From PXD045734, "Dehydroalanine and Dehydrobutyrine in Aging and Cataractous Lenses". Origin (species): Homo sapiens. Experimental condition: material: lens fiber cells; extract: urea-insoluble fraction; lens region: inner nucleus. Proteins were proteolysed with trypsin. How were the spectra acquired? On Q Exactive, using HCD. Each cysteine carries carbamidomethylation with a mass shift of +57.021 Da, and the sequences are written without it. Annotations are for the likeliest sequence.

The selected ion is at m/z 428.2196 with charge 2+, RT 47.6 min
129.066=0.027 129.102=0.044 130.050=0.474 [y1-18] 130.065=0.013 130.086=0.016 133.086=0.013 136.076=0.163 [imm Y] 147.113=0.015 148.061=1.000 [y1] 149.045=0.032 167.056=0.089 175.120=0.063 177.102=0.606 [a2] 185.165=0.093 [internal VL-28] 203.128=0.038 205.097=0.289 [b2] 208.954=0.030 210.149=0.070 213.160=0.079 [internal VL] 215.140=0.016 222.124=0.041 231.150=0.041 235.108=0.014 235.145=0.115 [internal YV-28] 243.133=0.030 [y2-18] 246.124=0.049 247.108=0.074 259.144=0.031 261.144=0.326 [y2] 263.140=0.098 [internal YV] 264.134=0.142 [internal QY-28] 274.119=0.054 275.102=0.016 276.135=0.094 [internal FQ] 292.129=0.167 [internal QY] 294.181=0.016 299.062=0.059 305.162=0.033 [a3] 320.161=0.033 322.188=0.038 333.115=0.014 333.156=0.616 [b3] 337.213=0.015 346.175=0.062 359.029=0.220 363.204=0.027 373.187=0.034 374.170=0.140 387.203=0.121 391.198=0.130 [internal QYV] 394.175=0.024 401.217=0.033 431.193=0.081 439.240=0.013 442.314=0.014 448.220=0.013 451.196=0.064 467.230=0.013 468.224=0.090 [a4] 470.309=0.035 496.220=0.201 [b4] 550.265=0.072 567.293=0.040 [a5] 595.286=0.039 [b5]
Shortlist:
* GFQYVLE: 95%
Chemical formula: C41H58N8O12 | Theoretical neutral mass: 854.4174 Da | Error: +8.4 ppm | Matched intensity: 71% | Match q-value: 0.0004 | Species: Homo sapiens | Precursor neutral mass: 854.425 Da | Residues the ladder does not order: G1-F2